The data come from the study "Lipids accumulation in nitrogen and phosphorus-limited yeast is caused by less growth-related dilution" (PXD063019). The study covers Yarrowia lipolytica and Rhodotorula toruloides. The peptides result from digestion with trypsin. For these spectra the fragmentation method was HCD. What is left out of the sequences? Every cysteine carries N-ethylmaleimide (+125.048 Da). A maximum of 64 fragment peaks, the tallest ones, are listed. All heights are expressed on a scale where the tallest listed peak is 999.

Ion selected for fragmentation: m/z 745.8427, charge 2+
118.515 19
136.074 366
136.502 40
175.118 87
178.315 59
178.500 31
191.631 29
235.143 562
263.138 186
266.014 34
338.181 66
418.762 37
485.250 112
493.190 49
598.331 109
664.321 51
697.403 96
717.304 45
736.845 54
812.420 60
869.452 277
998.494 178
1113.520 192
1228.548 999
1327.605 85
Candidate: YVDDEGDVLFYR
Probability correct: 99%
Mods: none | Formula: C68H95N15O23 | Theoretical neutral mass: 1489.6725 Da | Precursor mass error: -1.1 ppm | Explained intensity: 92% | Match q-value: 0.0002 | Precursor neutral mass: 1489.671 Da | Residues the ladder does not order: none
Identified fragments: 1228.548 = y10, 235.143 = a2, 136.074 = immonium Y, 869.452 = y7, 1113.520 = y9, 263.138 = b2, 998.494 = y8, 485.250 = y3, 598.331 = y4, 697.403 = y5, 175.118 = y1, 1327.605 = y11, 338.181 = y2, 812.420 = y6, 736.845 = precursor-H2O²⁺, 664.321 = y11²⁺, 493.190 = b4